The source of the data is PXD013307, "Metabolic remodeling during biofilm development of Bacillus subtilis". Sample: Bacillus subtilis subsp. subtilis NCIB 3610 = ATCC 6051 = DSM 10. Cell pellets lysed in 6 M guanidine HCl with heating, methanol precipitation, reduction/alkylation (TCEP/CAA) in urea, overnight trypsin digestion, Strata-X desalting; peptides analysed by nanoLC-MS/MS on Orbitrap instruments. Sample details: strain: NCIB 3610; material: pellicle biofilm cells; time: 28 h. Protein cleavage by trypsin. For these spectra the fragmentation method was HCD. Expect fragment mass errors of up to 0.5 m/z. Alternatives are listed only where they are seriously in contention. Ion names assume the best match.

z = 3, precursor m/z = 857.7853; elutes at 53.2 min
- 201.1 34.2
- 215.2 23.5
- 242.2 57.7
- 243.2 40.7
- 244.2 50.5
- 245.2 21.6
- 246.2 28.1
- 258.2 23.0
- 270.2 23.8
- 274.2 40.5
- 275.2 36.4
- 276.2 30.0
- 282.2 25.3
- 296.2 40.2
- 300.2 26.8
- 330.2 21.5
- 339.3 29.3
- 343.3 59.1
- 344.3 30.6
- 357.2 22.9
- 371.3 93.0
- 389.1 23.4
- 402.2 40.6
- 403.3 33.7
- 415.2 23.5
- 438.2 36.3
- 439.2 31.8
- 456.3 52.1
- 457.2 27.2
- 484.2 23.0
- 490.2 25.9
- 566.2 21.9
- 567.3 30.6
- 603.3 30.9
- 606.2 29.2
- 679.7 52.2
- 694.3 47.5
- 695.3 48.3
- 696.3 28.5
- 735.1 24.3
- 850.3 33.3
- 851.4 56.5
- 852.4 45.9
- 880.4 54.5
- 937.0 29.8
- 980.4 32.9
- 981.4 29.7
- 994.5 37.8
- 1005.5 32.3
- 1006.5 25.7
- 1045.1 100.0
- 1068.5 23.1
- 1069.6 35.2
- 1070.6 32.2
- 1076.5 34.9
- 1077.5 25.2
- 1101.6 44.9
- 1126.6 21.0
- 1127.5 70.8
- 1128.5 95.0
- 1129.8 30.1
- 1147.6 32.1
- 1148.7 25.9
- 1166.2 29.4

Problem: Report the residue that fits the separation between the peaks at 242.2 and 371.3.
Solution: Gap of 129.1 observed, consistent with residue mass 129.0 for glutamate (E).

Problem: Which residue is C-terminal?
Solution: K = lysine.

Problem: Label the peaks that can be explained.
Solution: 606.2 (y5), 1005.5 (y10), 1076.5 (y11), 1147.6 (y12), 679.7 (y14++), 880.4 (y17++), 937.0 (y18++), 994.5 (y19++), 242.2 (b3), 371.3 (b4), 484.2 (b5), 258.2 (y2-H2O), 1068.5 (b10-H2O), 1006.5 (y10 isotope), 1077.5 (y11 isotope)

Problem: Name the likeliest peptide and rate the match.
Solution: AGIEITDIC[+57.0215]LQPLAAGSAALSKDEK - 99%

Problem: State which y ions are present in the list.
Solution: y5, y10, y11, y12, y14, y17, y18 and y19.